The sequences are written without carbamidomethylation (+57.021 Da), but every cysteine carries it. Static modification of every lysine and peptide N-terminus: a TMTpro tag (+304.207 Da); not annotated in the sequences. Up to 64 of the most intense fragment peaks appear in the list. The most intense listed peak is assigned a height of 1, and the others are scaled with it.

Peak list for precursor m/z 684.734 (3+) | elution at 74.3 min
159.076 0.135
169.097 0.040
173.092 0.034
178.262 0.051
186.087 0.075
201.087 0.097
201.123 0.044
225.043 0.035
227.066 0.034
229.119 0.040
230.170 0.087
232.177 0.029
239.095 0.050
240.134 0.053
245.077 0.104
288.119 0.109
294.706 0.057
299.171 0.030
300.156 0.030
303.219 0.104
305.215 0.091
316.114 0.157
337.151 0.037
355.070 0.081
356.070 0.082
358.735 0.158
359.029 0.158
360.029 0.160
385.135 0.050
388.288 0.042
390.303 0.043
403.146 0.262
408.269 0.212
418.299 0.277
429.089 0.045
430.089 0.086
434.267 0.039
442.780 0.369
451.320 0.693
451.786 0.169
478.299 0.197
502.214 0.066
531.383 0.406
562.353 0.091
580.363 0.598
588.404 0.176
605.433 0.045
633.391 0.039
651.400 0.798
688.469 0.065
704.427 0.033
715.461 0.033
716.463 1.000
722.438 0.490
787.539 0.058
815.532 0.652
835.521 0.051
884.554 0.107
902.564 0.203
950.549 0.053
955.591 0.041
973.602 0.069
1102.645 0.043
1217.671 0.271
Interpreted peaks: y1 +K (451.320) | y2 +E (580.363) | y3 +A (651.400) | y4 +A (722.438) | y5 +L (835.521) | y6 +D (950.549) | b1 +L (418.299) | b2 +L (531.383) | b3 +G (588.404) | b4 +Q (716.463) | b5 +V (815.532) | b6 +S (902.564) | b7 +A (973.602) | b8 +E (1102.645) | b9 +D (1217.671) | y2-H2O (562.353) | y3-H2O (633.391) | y4-H2O (704.427) | b6-H2O (884.554) | b7-H2O (955.591) | a1 (390.303) | a4 (688.469) | a5 (787.539) | int(SA) (159.076) | int(AE-CO) (173.092) | int(GQ) (186.087) | int(AE) (201.087) | int(DL-CO) (201.123) | int(ED-H2O) (227.066) | int(DL) (229.119) | int(ED) (245.077) | int(SAE) (288.119) | int(LGQ) (299.171) | int(DLA) (300.156) | int(AED) (316.114) | int(SAED) (403.146) | whole tag (305.215)
Best candidate: LLGQVSAEDLAAEK
Confidence: secure
Other contenders: n/a
Chemical formula: C78[13C]14H156N18[15N]4O29
Calculated mass: 2051.1760 Da
Share of listed intensity explained: 75%
Bond coverage: 13 of 13
Protein's organism: Mus musculus
Order taken from the database: none

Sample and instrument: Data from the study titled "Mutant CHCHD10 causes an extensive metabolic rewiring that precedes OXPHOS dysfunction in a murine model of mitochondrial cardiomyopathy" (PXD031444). Sample species: Mus musculus. Sample details: material: heart. Proteins were digested with trypsin. How were the spectra acquired? On Orbitrap Fusion Lumos, using HCD.